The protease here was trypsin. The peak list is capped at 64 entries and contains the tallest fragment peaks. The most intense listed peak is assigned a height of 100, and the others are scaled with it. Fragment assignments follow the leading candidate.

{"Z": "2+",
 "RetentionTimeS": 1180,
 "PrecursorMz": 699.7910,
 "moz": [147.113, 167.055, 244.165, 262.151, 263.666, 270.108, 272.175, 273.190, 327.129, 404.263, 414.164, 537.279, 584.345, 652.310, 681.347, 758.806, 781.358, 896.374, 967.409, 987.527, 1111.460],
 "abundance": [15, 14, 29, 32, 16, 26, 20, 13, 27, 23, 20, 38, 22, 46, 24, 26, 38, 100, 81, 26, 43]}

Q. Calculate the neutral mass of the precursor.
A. By the relation M = (m/z − 1.00728) × 2, M is 1397.567 Da.

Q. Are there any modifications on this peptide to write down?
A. Yes. To be listed: acetylation on the N-terminus.

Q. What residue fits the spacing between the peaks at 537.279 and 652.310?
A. Peak-to-peak difference 115.031; matches aspartate (D), residue mass 115.027.

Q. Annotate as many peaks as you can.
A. y2 +SR = 262.151, y4 +FQ = 537.279, y5 +D = 652.310, y6 +E = 781.358, y7 +D = 896.374, y8 +A = 967.409, y10 +GS = 1111.460, b3-H2O = 270.108, b4-H2O = 327.129, b5-H2O = 414.164

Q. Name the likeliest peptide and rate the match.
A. [+42.0106]-ASSGSADEDFQSR, 99%